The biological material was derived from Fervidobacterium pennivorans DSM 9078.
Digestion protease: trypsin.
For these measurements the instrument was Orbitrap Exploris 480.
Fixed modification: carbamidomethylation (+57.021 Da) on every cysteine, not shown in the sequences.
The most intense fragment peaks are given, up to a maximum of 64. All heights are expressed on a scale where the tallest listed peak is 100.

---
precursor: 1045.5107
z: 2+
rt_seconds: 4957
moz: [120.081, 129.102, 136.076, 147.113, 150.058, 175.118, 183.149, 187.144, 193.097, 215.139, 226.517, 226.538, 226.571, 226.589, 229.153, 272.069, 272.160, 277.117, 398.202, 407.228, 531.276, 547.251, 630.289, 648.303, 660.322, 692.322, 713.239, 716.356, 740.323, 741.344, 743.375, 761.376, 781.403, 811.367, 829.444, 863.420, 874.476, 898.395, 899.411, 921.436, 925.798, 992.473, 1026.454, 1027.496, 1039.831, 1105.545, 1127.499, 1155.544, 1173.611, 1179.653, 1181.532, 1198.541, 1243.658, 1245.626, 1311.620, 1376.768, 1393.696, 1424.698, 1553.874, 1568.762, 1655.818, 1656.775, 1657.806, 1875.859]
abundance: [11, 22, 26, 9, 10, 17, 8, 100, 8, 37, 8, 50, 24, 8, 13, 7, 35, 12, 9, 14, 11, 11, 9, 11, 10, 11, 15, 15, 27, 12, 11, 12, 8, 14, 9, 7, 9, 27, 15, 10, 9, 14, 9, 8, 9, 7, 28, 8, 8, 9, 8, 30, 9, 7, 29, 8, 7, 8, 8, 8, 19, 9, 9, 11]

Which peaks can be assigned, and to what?
y1 = 150.058; y6 = 740.323; y7 = 811.367; y8 = 898.395; y9 = 1026.454; y10 = 1127.499; y11 = 1198.541; y12 = 1311.620; y13 = 1424.698; y15 = 1568.762; y18 = 1875.859; b2 = 215.139; b3 = 272.160; b7-18 = 648.303; b8-18 = 761.376; b9-18 = 874.476; a2 = 187.144; internal EF = 277.117; Imm-F = 120.081; Imm-Y = 136.076

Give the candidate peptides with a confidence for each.
1) TIGYSGSILATQSAKEFEGM [high]

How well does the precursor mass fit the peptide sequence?
Calc. m/z 1045.5092, error +1.5 ppm.

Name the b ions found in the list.
b2 and b3.

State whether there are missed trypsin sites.
1 in total, after K15.

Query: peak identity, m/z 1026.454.
Ion: y9. m/z: 1026.454. Corresponds to the last 9 residues (QSAKEFEGM), charge 1+.